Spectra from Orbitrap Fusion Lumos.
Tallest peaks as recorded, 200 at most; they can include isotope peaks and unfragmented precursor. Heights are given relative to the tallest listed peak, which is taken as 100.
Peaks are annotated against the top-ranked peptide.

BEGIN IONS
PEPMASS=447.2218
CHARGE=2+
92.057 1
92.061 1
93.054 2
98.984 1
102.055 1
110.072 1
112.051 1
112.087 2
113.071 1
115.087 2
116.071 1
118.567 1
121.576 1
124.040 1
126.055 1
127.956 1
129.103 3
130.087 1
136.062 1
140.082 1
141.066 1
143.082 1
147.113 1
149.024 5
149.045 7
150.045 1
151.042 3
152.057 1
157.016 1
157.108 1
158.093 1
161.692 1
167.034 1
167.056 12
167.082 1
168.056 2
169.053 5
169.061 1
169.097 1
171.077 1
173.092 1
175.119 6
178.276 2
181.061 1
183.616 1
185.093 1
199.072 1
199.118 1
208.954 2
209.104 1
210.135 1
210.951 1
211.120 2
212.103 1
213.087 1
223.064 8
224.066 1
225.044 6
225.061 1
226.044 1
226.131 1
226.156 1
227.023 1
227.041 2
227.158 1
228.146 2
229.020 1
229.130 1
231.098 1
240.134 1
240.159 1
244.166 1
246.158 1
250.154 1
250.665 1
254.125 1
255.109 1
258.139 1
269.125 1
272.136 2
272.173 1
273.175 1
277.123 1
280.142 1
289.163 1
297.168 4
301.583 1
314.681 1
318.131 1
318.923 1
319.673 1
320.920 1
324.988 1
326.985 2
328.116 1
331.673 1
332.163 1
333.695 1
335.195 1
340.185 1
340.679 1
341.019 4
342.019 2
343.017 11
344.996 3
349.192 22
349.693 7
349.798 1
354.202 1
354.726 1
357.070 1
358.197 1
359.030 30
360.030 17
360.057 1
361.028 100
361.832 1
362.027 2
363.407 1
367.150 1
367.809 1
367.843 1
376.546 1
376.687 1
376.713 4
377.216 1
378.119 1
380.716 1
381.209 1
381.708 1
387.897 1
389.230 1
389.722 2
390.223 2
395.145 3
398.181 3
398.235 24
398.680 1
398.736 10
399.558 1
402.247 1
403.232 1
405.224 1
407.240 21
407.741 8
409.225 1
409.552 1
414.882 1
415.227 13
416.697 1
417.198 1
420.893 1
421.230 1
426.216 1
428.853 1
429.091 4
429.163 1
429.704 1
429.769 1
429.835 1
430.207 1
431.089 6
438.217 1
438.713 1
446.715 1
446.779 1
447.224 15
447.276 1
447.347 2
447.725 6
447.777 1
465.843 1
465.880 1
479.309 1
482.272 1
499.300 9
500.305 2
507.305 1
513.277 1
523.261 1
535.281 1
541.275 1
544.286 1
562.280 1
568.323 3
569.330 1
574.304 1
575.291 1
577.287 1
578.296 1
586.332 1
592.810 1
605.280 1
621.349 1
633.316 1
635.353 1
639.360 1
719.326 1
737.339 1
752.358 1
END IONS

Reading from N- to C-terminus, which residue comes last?
It is arginine (R).

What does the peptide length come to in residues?
Residue count: 7.

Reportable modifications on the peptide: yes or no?
Yes, this peptide carries phosphorylation on S3.

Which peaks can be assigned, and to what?
112.087 imm R-NH3, 157.108 y1-H2O, 158.093 y1-NH3, 175.119 y1, 210.135 b2-H2O, 211.120 b2-NH3, 228.146 b2, 250.154 y4^2, 272.136 y2-NH3, 289.163 y2, 297.168 b3-H3PO4, 367.150 a3, 378.119 b3-NH3, 395.145 b3, 398.235 prec-H3PO4^2, 398.736 prec-H3PO4^2 isotope, 402.247 y3, 438.217 prec-H2O^2, 438.713 prec-NH3^2, 447.224 prec^2, 447.725 prec^2 isotope, 482.272 y4-NH3, 499.300 y4, 500.305 y4 isotope, 507.305 b5-H3PO4, 568.323 y5-H3PO4, 569.330 y5-H3PO4 isotope, 577.287 a5, 578.296 a5 isotope, 605.280 b5, 621.349 b6-H3PO4, 719.326 b6

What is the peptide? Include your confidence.
ARS[Phospho]PINR (99%)

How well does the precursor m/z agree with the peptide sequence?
+1.2 ppm, based on a calculated m/z of 447.2213.

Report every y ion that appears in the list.
y1, y2, y3 and y4.

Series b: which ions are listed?
b2, b3, b5 and b6.